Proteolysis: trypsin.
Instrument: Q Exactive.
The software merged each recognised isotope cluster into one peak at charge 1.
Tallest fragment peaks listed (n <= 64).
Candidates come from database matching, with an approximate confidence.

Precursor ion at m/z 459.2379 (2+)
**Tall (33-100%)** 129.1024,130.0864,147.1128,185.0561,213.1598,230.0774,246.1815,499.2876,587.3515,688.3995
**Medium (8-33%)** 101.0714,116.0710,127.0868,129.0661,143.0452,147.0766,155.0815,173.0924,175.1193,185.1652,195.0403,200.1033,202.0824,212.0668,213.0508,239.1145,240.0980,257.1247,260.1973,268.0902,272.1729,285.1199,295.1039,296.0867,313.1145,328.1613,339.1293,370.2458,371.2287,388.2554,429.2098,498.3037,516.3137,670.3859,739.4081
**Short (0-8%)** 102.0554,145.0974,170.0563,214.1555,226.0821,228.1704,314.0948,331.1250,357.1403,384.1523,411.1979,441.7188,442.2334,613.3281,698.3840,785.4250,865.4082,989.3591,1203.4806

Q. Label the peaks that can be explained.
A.
147.1128 y1 +K
260.1973 y2 +I
388.2554 y3 +Q
516.3137 y4 +Q
587.3515 y5 +A
688.3995 y6 +T
230.0774 b2 +DN
331.1250 b3 +T
129.1024 y1-H2O
130.0864 y1-NH3
370.2458 y3-H2O
371.2287 y3-NH3
498.3037 y4-H2O
499.2876 y4-NH3
670.3859 y6-H2O
212.0668 b2-H2O
213.0508 b2-NH3
313.1145 b3-H2O
314.0948 b3-NH3
384.1523 b4-H2O
202.0824 a2
145.0974 internal TA-CO
155.0815 internal TA-H2O
173.0924 internal TA
200.1033 internal AQ
257.1247 internal QQ
328.1613 internal AQQ
429.2098 internal TAQQ
101.0714 imm. Q

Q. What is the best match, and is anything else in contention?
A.
1) DNTAQQIK (prob. 0.99)

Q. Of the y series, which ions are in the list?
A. y1, y2, y3, y4, y5 and y6.

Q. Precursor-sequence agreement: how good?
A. The computed m/z is 459.2380; the error is therefore -0.2 ppm.

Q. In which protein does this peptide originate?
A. Serpin B3 (SERPINB3, P29508), residues 47 to 54.

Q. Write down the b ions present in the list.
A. b2 and b3.